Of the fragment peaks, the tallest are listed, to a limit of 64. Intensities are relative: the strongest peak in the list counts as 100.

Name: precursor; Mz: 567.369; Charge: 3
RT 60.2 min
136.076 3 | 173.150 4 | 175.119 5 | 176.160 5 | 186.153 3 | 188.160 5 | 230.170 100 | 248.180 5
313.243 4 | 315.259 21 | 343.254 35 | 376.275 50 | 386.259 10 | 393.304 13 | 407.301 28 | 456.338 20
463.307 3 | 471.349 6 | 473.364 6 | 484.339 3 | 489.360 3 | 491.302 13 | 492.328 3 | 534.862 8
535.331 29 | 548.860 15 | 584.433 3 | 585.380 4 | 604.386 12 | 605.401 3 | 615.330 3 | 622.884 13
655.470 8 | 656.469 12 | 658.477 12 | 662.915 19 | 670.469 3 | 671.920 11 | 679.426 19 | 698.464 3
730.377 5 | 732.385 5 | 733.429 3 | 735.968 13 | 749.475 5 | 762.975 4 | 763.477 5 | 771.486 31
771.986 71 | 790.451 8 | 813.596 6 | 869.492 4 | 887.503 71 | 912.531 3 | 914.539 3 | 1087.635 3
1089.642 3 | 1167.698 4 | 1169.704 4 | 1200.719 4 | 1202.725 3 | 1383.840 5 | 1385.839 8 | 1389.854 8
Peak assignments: y(1) +K[TMT6plex] (376.275), y(2) +D (491.302), y(3) +I (604.386), y(4) +E (733.429), y(5) +G (790.451), y(6) +P (887.503), y(7)²⁺ +K[TMT6plex] (622.884), y(8)²⁺ +L (679.426), b(1) +[TMT6plex]-I (343.254), b(2) +L (456.338), b(3) +K[TMT6plex] (813.596), b(3)²⁺ (407.301), b(5)²⁺ +PG (484.339), b(6)²⁺ +E (548.860), b(7)²⁺ +I (605.401), b(8)²⁺ +D (662.915), y(6)-H2O (869.492), a(1) (315.259), int LK[TMT6plex] (471.349), cleaved tag (230.170)
Proposed sequence: [TMT6plex]-ILK[TMT6plex]PGEIDK[TMT6plex] - 0.99
Modifications: a TMT 6/10/11-plex tag on the N-terminus, a TMT 6/10/11-plex tag on K3 and a TMT 6/10/11-plex tag on K9
Formula: C70[13C]12H141N14[15N]3O20
Monoisotopic mass: 1699.0852 Da
Matched intensity: 56%
Cleavages seen: 8 of 8
Neutral mass: 1699.085 Da
Stretches of unproven order: none

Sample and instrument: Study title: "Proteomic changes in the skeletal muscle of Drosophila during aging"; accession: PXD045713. Taxon: Drosophila melanogaster. The sample: run type: fraction series; strain: w1118; material: thorax (skeletal muscle), male; mixed conditions: age 1 week and 8 weeks; fraction: 6. Digestion: trypsin. The mass spectrometer used was Orbitrap Fusion, with HCD as the fragmentation method.